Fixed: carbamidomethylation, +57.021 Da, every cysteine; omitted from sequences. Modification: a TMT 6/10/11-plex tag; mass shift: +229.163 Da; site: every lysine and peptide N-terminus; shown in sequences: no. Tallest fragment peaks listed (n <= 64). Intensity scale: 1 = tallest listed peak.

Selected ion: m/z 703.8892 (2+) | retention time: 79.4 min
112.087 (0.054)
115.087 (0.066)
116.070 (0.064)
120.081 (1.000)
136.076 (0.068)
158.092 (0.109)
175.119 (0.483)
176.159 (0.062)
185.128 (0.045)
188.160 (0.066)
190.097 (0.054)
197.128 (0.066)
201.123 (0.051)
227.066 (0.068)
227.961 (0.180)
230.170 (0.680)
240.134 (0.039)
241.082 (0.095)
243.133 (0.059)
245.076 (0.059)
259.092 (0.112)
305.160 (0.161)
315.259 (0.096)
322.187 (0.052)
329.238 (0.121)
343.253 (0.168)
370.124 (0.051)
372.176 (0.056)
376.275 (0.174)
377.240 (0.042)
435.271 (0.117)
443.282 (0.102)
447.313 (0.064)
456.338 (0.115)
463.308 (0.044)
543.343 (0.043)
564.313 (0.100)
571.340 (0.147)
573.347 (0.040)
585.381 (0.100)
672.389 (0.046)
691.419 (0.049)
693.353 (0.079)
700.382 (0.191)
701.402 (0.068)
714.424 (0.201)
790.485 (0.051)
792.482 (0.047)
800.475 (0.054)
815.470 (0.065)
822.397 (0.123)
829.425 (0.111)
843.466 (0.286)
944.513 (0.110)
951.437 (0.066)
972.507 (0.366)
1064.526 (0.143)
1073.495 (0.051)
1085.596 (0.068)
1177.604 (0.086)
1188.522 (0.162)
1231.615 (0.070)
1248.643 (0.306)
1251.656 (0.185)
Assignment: LLEEEELFR 99%
Theoretical neutral mass: 1405.7656 Da | Mass error: -1.2 ppm
What each peak is:
mz,ion
112.087,Imm-R-NH3
120.081,Imm-F
158.092,y1-NH3
175.119,y1
230.170,intact tag
241.082,int. EE-H2O
243.133,int. LE
259.092,int. EE
305.160,y2-NH3
315.259,a1
322.187,y2
343.253,b1
372.176,int. LEE
435.271,y3
456.338,b2
564.313,y4
585.381,b3
693.353,y5
714.424,b4
815.470,a5
822.397,y6
843.466,b5
944.513,a6
951.437,y7
972.507,b6
1064.526,y8
1085.596,b7

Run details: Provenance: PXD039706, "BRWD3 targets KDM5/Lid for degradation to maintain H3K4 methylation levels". The biological material was derived from Drosophila melanogaster. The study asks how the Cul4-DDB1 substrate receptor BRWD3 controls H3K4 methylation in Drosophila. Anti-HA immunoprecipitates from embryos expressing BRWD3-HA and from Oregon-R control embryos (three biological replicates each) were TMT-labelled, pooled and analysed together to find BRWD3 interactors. The peptides come from proteins digested with trypsin. Acquisition details: instrument Orbitrap Fusion, fragmentation HCD.